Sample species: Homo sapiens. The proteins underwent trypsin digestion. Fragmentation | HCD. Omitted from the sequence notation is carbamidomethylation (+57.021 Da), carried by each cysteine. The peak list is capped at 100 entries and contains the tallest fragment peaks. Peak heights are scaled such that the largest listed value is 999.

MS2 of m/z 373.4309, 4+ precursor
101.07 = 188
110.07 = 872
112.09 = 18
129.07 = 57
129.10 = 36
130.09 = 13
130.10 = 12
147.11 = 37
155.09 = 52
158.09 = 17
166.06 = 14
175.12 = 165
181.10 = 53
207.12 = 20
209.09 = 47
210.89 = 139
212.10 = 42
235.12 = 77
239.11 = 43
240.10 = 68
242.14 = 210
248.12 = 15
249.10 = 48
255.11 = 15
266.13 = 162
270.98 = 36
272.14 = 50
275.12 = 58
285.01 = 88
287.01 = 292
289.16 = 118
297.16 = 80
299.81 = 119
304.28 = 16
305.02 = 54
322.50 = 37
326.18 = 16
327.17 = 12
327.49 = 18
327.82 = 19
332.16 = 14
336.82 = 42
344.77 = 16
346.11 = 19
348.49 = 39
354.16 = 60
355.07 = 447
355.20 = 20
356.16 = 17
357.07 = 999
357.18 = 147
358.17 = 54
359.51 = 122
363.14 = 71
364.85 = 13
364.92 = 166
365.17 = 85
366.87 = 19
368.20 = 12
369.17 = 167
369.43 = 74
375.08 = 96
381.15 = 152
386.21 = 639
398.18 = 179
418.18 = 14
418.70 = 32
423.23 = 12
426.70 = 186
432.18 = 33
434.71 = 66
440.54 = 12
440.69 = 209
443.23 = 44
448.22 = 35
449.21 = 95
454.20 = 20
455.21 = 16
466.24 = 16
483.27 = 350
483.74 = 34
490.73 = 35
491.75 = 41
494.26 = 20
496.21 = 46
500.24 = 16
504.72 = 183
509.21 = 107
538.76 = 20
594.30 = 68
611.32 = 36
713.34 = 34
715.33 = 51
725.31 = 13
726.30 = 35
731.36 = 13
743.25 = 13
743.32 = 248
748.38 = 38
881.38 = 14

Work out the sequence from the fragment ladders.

The 4+ precursor ion, m/z 373.4309, has neutral mass 1489.694 Da.

The y ions, taken from the C-terminus, build up from water plus a proton (19.018):
y1 175.12: +156.10 = R
y2 289.16: +114.04 = N
y3 386.21: +97.05 = P
y4 483.27: +97.06 = P
y5 611.32: +128.05 = Q
y6 748.38: +137.06 = H
The gap from the last y ion to the whole peptide (MH+) is 742.32, which corresponds to residues not identified by this step

b ladder, read from the N-terminal end, beginning with a proton (1.007):
b2 266.13: +265.12 = maybe H + Q; order not shown
b3 381.15: +115.02 = D
b4 509.21: +128.06 = Q
b6 743.32: +234.11 = maybe A + Y, or F + S, or H + P; order not shown

Reading, N- to C-terminus: <gap 265.12>DQ<gap 234.11>HQPPNR (unresolved stretches are given as masses).

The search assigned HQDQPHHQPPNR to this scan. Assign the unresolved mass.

265.12 Da is HQ, whose residues add up to 265.117.
234.11 Da is PH, whose residues add up to 234.112.
Peptide mass: 1489.692 Da (calculated).

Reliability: very high
Fragment matches: 101.07: imm(Q) | 110.07: imm(H) | 112.09: imm(R-17) | 158.09: y1-17 | 175.12: y1 | 207.12: internal-PH-28 | 212.10: internal-PN | 235.12: internal-PH | 242.14: y4^2 | 248.12: b2-18 | 249.10: b2-17 | 255.11: b4^2 | 266.13: b2 | 272.14: y2-17 | 275.12: internal-HH | 289.16: y2 | 336.82: b8^3 | 363.14: b3-18 | 368.20: y3-18 | 369.17: b9^3 | 381.15: b3 | 386.21: y3 | 432.18: b7-17^2 | 434.71: y7-17^2 | 440.69: b7^2 | 443.23: y7^2 | 466.24: y4-17 | 483.27: y4 | 491.75: y8^2 | 496.21: b8-17^2 | 500.24: internal-QPHH | 504.72: b8^2 | 509.21: b4 | 594.30: y5-17 | 611.32: y5 | 715.33: a6 | 725.31: b6-18 | 726.30: b6-17 | 731.36: y6-17 | 743.32: b6 | 748.38: y6